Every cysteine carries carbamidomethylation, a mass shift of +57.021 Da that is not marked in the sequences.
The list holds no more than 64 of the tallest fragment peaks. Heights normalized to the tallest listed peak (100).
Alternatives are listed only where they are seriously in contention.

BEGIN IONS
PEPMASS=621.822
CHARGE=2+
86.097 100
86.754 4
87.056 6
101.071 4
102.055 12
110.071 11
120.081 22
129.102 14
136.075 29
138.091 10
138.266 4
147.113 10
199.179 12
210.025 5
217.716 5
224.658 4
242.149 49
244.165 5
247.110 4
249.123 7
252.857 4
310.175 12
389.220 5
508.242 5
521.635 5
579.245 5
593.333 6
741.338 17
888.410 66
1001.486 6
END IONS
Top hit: GALIFTNSEYK, probability 0.99
Chemical formula: C57H87N13O18 | Monoisotopic mass: 1241.6292 Da | Organism: Flavobacterium johnsoniae
Fragment assignments: 86.097 imm L/I, 888.410 y(7), 242.149 b(3), 136.075 imm Y, 120.081 imm F, 741.338 y(6), 129.102 y(1)-H2O, 102.055 imm E, 310.175 y(2), 147.113 y(1), 249.123 internal FT, 87.056 imm N, 1001.486 y(8), 508.242 y(4)-H2O, 101.071 a(2)

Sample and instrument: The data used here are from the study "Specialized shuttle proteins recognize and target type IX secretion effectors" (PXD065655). Derived from Flavobacterium johnsoniae. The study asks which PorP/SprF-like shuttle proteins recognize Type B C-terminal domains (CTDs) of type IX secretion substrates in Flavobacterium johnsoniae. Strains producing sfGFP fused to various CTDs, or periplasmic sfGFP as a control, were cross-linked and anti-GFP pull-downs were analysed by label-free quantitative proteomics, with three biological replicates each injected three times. Digestion of the proteins employed trypsin. The instrument in this experiment was Q Exactive Plus. Fragments with a clear isotope pattern were recalculated as singly charged ions.